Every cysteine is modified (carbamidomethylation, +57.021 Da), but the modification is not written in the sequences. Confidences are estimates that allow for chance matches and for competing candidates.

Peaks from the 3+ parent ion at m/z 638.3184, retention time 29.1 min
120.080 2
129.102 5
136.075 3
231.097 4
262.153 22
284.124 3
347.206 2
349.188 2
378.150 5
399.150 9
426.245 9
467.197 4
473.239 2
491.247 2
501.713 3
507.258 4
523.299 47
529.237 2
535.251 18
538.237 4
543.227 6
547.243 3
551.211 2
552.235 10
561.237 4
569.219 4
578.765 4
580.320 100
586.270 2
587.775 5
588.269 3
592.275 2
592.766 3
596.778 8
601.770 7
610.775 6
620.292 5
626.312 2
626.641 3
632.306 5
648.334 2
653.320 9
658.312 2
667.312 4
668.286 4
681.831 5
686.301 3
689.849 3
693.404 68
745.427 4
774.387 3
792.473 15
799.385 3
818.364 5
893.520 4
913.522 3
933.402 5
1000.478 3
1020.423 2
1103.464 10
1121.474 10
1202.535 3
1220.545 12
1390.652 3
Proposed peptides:
- GEKGYPGEDSTVLGPPGPR: firm, 99%
Modifications: none | Molecular formula: C83H129N23O29 | Theoretical neutral mass: 1911.9327 Da | Neutral mass: 1911.933 Da | Residues whose order the peaks leave open: G1-Y5, G7-E8, P16-R19
Ion assignments: y4 (426.245); y5 (523.299); y5 2+ (262.153); y6 (580.320); y7 (693.404); y7 2+ (347.206); y8 (792.473); y9 (893.520); y14 2+ (689.849); b5 (535.251); b6 (632.306); b8 (818.364); b9 (933.402); b9 2+ (467.197); b10 (1020.423); b11 (1121.474); b11 2+ (561.237); b12 (1220.545); b12 2+ (610.775); b13 2+ (667.312); b14 (1390.652); b10-H2O 2+ (501.713); b11-H2O (1103.464); b11-H2O 2+ (552.235); b12-H2O (1202.535); b12-H2O 2+ (601.770); b13-H2O 2+ (658.312); a5 (507.258); int(PGE) (284.124); int(KGY) (349.188); int(PGED) (399.150); imm(Y) (136.075)

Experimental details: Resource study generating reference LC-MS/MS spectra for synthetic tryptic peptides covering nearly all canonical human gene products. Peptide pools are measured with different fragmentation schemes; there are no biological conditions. The sample: run type: standard. Peptides were fragmented with HCD. Sample: chemically synthesised peptides.